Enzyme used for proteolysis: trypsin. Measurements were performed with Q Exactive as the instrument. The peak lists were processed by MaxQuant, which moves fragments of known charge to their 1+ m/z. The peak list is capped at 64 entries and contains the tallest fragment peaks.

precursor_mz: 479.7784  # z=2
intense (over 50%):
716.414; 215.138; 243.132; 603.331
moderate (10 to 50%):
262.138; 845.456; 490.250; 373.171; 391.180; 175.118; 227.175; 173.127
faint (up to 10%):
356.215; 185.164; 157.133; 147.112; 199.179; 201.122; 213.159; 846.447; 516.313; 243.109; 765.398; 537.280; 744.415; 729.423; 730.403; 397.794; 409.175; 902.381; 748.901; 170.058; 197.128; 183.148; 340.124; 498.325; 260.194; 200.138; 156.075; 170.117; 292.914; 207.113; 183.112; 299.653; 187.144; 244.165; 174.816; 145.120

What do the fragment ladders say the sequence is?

The precursor at m/z 479.7784, charge 2+, has a neutral mass of 957.542 Da.

Take water plus a proton (19.018) as the start and read the y series from the C-terminus:
y1 147.112: +128.094 = K
y2 262.138: +115.026 = D
y3 391.180: +129.042 = E
y4 490.250: +99.070 = V
y5 603.331: +113.081 = L/I
y6 716.414: +113.083 = L/I
y7 845.456: +129.042 = E
From the final y ion to the whole peptide (MH+): 113.09 = L/I

b-ion ladder, read starting at the N-terminus, from a single proton (1.007):
b2 243.132: +242.125 = maybe E + L/I, or K + N; order not shown
b3 356.215: +113.083 = L/I

The peptide LEILVEDK is the match, with a theoretical mass of 957.538 Da. These steps cannot tell L from I.

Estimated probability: 99%
Fragment annotation:
147.112  y1
262.138  y2
391.180  y3
490.250  y4
603.331  y5
716.414  y6
845.456  y7
243.132  b2
356.215  b3
373.171  y3-H2O
215.138  a2
185.164  internal LV-CO
199.179  internal IL-CO
213.159  internal LV
227.175  internal IL